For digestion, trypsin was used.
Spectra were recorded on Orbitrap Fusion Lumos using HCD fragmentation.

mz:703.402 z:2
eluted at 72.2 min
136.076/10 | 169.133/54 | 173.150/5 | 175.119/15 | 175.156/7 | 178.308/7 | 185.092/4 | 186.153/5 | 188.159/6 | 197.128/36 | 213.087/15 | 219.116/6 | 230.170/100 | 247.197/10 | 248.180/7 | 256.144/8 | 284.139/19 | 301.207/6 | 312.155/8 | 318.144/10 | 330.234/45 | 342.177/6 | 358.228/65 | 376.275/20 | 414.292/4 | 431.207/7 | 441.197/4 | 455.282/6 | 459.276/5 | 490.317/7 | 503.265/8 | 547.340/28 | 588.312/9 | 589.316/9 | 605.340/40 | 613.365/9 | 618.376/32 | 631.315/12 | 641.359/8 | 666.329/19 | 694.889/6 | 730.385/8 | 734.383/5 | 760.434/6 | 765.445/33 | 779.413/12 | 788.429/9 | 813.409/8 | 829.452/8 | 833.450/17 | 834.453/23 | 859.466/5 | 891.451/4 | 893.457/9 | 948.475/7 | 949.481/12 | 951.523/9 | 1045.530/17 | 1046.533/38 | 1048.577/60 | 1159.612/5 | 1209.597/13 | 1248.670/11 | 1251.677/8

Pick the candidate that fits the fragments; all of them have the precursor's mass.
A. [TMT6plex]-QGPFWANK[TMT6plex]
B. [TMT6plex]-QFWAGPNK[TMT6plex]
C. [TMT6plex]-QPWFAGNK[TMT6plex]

Choice C, [TMT6plex]-QPWFAGNK[TMT6plex]. The counts of b and y ions that match are 4 for A, 4 for B and 12 for C.

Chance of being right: 99%
Peak assignments: {"whole tag": 230.170, "a1": 330.234, "b1": 358.228, "y1": 376.275, "int(PWF)": 431.207, "b2": 455.282, "y2": 490.317, "y3": 547.340, "a3": 613.365, "y4": 618.376, "b3": 641.359, "precursor-NH3(2+)": 694.889, "a4": 760.434, "y5": 765.445, "b4": 788.429, "b5": 859.466, "y6": 951.523, "y7": 1048.577}